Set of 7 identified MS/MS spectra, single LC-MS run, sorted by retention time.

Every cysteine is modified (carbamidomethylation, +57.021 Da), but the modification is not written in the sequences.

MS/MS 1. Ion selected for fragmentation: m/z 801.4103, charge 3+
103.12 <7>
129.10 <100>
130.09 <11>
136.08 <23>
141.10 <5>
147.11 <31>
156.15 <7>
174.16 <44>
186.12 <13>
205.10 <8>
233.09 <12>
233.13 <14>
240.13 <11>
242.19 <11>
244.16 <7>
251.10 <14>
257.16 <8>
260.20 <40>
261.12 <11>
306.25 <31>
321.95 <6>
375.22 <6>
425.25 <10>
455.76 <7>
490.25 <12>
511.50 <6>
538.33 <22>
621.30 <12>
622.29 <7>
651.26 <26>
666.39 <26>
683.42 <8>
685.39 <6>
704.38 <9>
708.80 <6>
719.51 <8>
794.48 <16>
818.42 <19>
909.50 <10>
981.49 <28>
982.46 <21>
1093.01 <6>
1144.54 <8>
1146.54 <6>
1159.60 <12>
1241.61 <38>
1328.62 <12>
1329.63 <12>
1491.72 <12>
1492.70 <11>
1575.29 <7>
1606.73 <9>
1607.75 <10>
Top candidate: KGPAAIQKN[Deamidated]YSPYYNTIDDLK via the M+2 peak 90%
Molecular formula: C109H166N26O35
Protein match: Keratin, type I cytoskeletal 9 (KRT9, P35527)
Protein's organism: Homo sapiens
Measured neutral mass: 2401.209 Da (M+2 peak)
Identified fragments:
- 129.10: y1-H2O
- 130.09: y1-NH3
- 136.08: Imm-Y
- 147.11: y1
- 186.12: b2
- 233.09: internal YS-H2O
- 233.13: internal PY-CO
- 240.13: internal PAA
- 242.19: y2-H2O
- 251.10: internal YS
- 257.16: internal QK
- 260.20: y2
- 261.12: internal PY
- 375.22: y3
- 425.25: b5
- 490.25: y4
- 538.33: b6
- 621.30: y10²⁺
- 666.39: b7
- 704.38: y6
- 794.48: b8
- 818.42: y7
- 909.50: b9
- 981.49: y8
- 1144.54: y9
- 1159.60: b11
- 1241.61: y10
- 1328.62: y11
- 1329.63: y11 isotope
- 1491.72: y12
- 1606.73: y13

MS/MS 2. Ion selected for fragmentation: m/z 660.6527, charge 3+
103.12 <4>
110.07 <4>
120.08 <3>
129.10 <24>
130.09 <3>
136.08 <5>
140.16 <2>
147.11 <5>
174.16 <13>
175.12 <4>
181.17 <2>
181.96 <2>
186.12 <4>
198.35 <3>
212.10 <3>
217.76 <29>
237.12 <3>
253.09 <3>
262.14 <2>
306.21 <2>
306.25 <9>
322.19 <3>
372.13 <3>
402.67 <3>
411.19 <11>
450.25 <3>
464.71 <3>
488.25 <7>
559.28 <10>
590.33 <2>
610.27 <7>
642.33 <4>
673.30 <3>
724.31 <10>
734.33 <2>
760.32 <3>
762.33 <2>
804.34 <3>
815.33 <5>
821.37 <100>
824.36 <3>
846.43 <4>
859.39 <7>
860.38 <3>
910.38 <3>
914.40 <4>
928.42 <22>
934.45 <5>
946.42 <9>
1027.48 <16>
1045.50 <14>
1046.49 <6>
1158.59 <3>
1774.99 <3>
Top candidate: IGYSHDSVSVIPNCQFR via the M+1 peak 99%
Molecular formula: C86H131N25O27S
Protein match: Actin-related protein 6 (Actr6, Q9D864)
Protein's organism: Mus musculus
Measured neutral mass: 1978.936 Da (M+1 peak)
Identified fragments:
- 110.07: Imm-H
- 120.08: Imm-F
- 136.08: Imm-Y
- 175.12: y1
- 212.10: internal PN
- 253.09: internal HD
- 322.19: y2
- 402.67: y6-NH3²⁺
- 411.19: y6²⁺
- 450.25: y3
- 464.71: b9-H2O²⁺
- 610.27: y4
- 673.30: b6
- 724.31: y5
- 760.32: b7
- 804.34: y6-NH3
- 821.37: y6
- 859.39: b8
- 928.42: b9-H2O
- 934.45: y7
- 946.42: b9
- 1027.48: b10-H2O
- 1045.50: b10
- 1158.59: b11

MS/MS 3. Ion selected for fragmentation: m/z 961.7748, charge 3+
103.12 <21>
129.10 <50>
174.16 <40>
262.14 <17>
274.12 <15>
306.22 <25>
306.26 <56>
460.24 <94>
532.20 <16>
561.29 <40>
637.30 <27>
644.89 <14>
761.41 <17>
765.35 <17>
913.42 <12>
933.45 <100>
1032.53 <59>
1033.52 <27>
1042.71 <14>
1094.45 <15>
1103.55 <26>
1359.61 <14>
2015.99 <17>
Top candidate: ICEEETGSTSIQAADSTAVN[Deamidated]GSITPTDK 85% or anything else 15%
Molecular formula: C116H191N31O52S
Precursor mass error: +1.8 ppm
Protein match: Cytokine-like nuclear factor N-PAC (Glyr1, Q922P9)
Protein's organism: Mus musculus
Measured neutral mass: 2882.303 Da
Identified fragments:
- 129.10: y1-H2O
- 262.14: y2
- 274.12: b2
- 460.24: y4
- 532.20: b4
- 561.29: y5
- 761.41: y7
- 933.45: y9
- 1032.53: y10
- 1094.45: b10
- 1103.55: y11

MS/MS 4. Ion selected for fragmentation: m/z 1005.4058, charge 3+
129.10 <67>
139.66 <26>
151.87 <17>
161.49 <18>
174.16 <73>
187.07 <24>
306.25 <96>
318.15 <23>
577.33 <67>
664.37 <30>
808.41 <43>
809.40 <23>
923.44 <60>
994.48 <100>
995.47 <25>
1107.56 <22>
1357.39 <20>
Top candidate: GEADDEDDDEDGQDNQGTLADGSSPGYLK via the M+1 peak 85% or anything else 15%
Molecular formula: C119H177N33O59
Protein match: Protein polybromo-1 (Pbrm1, Q8BSQ9)
Protein's organism: Mus musculus
Measured neutral mass: 3013.196 Da (M+1 peak)
Identified fragments:
- 129.10: y1-H2O
- 187.07: b2
- 318.15: internal PGY
- 577.33: y5
- 664.37: y6
- 808.41: y8
- 923.44: y9
- 994.48: y10
- 1107.56: y11

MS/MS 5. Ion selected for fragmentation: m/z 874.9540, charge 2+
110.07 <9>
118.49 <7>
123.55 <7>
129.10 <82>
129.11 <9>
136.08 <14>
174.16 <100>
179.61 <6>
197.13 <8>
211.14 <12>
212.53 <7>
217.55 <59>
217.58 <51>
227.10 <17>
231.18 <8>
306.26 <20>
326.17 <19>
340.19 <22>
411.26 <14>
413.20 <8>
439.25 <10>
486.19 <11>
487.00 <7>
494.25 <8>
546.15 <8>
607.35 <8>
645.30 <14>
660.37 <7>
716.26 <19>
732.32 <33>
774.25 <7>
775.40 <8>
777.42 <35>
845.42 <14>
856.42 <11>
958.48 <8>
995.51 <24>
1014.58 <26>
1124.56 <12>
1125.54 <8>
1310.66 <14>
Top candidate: LPEVSVEPVLTVHSEN 90%
Molecular formula: C77H125N19O27
Precursor mass error: -3.3 ppm
Protein match: Pinin (Pnn, O35691)
Protein's organism: Mus musculus
Measured neutral mass: 1747.893 Da
Identified fragments:
- 110.07: Imm-H
- 211.14: b2
- 340.19: b3
- 439.25: b4
- 486.19: y4
- 607.35: b6-H2O
- 995.51: y9
- 1124.56: y10
- 1310.66: y12

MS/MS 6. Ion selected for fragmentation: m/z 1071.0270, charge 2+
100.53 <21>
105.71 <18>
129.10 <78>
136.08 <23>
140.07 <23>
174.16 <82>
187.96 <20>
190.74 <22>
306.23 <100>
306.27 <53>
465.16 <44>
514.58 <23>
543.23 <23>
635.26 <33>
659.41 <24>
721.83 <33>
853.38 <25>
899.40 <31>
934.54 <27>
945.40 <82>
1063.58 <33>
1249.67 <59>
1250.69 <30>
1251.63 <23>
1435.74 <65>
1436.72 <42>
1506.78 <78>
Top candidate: YGEDGLAGESVEFQNLATLK 90%
Molecular formula: C94H145N23O34
Precursor mass error: +3.3 ppm
Protein match: DNA-directed RNA polymerase II subunit RPB1 (Polr2a, P08775)
Protein's organism: Mus musculus
Measured neutral mass: 2140.039 Da
Identified fragments:
- 129.10: y1-H2O
- 136.08: Imm-Y
- 465.16: b4
- 635.26: b6
- 659.41: y6
- 934.54: y8
- 1063.58: y9
- 1249.67: y11
- 1435.74: y13
- 1506.78: y14

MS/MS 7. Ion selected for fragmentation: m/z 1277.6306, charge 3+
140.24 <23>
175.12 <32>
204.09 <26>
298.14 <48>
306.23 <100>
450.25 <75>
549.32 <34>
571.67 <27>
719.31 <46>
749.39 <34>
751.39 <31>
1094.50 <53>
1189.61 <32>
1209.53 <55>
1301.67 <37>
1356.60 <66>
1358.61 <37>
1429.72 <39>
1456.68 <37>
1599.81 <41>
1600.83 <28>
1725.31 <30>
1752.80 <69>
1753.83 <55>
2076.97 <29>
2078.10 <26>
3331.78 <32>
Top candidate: LESSSQDRLTALQAVTTFGAPAEVFDSEEAEVFQR via the M+2 peak 90%
Molecular formula: C166H258N44O60
Protein match: Bromodomain-containing protein 7 (Brd7, O88665)
Protein's organism: Mus musculus
Measured neutral mass: 3829.870 Da (M+2 peak)
Identified fragments:
- 175.12: y1
- 298.14: internal PAE
- 450.25: y3
- 549.32: y4
- 749.39: y6
- 1094.50: y9
- 1209.53: y10
- 1301.67: b12
- 1356.60: y11
- 1429.72: b13
- 1599.81: b15
- 1752.80: y15

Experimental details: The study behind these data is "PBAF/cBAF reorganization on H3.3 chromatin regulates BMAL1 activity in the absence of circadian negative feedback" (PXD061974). Source species: Mus musculus. Recorded for this sample: material: liver nuclei (MNase-digested chromatin extract); genotype: FLAG-HA-H3.3A heterozygous; treatment: native anti-HA pull-down (bait FLAG-HA-H3.3A nucleosomes); time: CT20; setting: constant darkness after 12 h light-dark entrainment. For digestion, trypsin was used. Data were collected on Q Exactive HF.